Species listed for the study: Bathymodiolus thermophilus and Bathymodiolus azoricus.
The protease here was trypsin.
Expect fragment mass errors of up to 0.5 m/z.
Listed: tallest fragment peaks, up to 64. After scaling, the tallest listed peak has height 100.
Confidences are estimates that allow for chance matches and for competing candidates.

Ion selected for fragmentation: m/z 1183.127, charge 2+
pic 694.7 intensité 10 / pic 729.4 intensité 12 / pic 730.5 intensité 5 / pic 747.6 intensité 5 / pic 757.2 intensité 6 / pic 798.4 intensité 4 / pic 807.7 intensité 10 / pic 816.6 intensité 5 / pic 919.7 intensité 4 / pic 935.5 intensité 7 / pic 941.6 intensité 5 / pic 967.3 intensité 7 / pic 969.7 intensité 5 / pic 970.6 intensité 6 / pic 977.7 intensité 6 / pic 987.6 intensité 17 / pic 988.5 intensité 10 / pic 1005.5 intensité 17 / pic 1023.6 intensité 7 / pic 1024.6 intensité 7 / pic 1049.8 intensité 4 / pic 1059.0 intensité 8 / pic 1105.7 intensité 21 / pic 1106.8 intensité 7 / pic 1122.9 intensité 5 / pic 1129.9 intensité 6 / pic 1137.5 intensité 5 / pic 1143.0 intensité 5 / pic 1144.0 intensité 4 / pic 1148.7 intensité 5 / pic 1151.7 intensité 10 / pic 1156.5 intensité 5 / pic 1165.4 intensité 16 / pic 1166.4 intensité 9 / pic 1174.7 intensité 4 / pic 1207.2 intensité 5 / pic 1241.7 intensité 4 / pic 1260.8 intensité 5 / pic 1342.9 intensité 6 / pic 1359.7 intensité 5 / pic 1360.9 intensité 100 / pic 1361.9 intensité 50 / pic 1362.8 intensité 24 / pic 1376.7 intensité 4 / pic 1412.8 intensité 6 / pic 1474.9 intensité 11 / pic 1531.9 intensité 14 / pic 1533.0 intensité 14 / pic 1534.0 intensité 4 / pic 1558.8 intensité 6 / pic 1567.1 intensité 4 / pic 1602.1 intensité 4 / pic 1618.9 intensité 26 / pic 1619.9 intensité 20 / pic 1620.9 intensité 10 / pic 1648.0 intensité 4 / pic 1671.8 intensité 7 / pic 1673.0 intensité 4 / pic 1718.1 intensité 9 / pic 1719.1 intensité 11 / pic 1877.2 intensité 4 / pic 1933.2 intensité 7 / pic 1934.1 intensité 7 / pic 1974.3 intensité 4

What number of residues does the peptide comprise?
Number of residues: 24.

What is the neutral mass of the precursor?
The value is 2364.239 Da, the product of (m/z − 1.00728) and 2.

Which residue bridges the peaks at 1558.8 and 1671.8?
They sit 113.0 apart, and that matches leucine or isoleucine (L/I) (residue mass 113.1).

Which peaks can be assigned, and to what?
729.4 = b8-H2O, 730.5 = b8-H2O+i, 807.7 = y7, 935.5 = y8, 967.3 = y20^2, 987.6 = b11-H2O, 1005.5 = b11, 1023.6 = y21^2, 1059.0 = y22^2, 1105.7 = y10, 1106.8 = y10+i, 1260.8 = b14, 1342.9 = y13-H2O, 1360.9 = y13, 1361.9 = y13+i, 1412.8 = b16-H2O, 1474.9 = y14, 1531.9 = y15, 1533.0 = y15+i, 1558.8 = b17, 1618.9 = y16, 1619.9 = y16+i, 1671.8 = b18, 1673.0 = b18+i, 1718.1 = y17, 1719.1 = y17+i, 1933.2 = y20, 1934.1 = y20+i

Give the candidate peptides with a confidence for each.
TM[Oxidation]ALGGTVSGNPGTGLQITSIVFK (0.99)

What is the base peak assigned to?
What appears at m/z 1360.9 is y13, namely the last 13 residues (PGTGLQITSIVFK), charge 1+.

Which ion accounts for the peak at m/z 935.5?
The ion y8 gives the peak at m/z 935.5; it corresponds to the last 8 residues (QITSIVFK), charge 1+.

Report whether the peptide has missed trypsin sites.
No, none.